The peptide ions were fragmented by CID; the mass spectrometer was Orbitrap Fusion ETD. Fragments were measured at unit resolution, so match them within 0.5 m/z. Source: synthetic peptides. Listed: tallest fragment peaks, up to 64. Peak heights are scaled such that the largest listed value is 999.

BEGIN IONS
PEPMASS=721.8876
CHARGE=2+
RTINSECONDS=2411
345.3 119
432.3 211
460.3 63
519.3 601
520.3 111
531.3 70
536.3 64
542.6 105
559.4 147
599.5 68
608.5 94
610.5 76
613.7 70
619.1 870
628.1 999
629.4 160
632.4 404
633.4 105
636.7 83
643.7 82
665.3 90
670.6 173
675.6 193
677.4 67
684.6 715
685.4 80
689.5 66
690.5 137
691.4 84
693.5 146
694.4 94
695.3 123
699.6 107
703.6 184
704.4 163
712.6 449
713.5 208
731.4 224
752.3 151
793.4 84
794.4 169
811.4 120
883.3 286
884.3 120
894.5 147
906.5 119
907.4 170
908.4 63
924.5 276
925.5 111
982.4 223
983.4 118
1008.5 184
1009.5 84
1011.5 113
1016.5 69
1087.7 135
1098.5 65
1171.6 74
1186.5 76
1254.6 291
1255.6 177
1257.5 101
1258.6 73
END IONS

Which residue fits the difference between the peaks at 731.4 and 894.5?
The two peaks differ by 163.1; this matches tyrosine (Y), residue mass 163.1.

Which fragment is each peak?
345.3 -> y3 | 432.3 -> y4 | 519.3 -> y5 | 520.3 -> y5 isotope | 531.3 -> b5-H2O | 628.1 -> b11++ or y11-H2O++ | 632.4 -> y6 | 633.4 -> y6 isotope | 684.6 -> b12++ or y12-H2O++ | 693.5 -> y12++ | 695.3 -> b6-NH3 | 712.6 -> prec-H2O++ | 731.4 -> y7 | 793.4 -> b7-H2O | 794.4 -> b7-NH3 | 811.4 -> b7 | 894.5 -> y8 | 906.5 -> b8-H2O | 907.4 -> b8-NH3 | 908.4 -> b8-NH3 isotope | 924.5 -> b8 | 925.5 -> b8 isotope | 1008.5 -> y9 | 1009.5 -> y9 isotope | 1011.5 -> b9 | 1098.5 -> b10 | 1171.6 -> y10 | 1254.6 -> b11

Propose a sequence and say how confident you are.
1. GITYNYVISSRLG | 0.99

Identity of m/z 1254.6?
m/z 1254.6 is b11: the first 11 residues (GITYNYVISSR), charge 1+.

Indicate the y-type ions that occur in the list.
y3, y4, y5, y6, y7, y8, y9, y10 and y12.

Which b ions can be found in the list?
b7, b8, b9, b10 and b11.